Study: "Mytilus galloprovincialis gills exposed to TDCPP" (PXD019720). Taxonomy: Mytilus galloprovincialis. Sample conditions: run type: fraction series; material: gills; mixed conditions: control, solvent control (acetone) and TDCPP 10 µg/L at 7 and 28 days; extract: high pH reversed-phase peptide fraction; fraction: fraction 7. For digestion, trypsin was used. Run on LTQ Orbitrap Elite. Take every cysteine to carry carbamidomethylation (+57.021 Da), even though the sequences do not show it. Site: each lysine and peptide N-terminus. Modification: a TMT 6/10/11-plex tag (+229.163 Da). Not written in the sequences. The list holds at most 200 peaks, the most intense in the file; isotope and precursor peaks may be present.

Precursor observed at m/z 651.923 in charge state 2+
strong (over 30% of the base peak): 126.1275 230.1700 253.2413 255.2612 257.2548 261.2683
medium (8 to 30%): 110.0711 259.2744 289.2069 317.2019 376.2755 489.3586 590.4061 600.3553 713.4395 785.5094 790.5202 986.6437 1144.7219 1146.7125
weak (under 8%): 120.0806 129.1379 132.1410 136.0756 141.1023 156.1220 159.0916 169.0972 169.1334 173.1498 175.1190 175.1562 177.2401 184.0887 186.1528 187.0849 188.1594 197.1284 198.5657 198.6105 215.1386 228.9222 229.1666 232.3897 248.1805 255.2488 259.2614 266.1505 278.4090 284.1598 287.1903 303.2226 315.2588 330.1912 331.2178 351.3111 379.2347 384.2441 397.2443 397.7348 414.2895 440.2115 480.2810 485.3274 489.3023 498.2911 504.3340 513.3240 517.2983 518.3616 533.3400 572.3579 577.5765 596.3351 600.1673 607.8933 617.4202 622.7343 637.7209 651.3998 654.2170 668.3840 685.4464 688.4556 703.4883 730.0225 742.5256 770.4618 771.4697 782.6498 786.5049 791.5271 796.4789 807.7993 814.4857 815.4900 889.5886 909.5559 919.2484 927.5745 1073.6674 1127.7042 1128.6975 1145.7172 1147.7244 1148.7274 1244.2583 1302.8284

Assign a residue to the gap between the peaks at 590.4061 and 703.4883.
Gap 113.0822: leucine or isoleucine (L/I), residue mass 113.0841.

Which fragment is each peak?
{"126.1275": "reporter ion", "230.1700": "cleaved tag", "986.6437": "y7", "376.2755": "y1", "317.2019": "b1", "289.2069": "a1", "590.4061": "y3", "790.5202": "y5", "489.3586": "y2", "600.3553": "b4", "713.4395": "b5", "814.4857": "b6", "513.3240": "b3", "703.4883": "y4", "284.1598": "internal PVS", "485.3274": "a3", "685.4464": "a5", "129.1379": "reporter ion", "572.3579": "a4", "889.5886": "y6", "927.5745": "b7", "909.5559": "b7-H2O", "796.4789": "b6-H2O", "791.5271": "y5 M+1", "498.2911": "internal PVSLT", "397.2443": "internal PVSL", "266.1505": "internal PVS-H2O", "815.4900": "b6 M+1"}

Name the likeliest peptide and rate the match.
SPVSLTIK
Confidence: almost certain
Competing matches: -

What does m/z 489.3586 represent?
The peak at m/z 489.3586 is y2: the last 2 residues (IK), charge 1+.

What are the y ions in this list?
y1, y2, y3, y4, y5, y6 and y7.

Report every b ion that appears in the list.
b1, b3, b4, b5, b6 and b7.

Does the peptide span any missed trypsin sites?
No site was missed.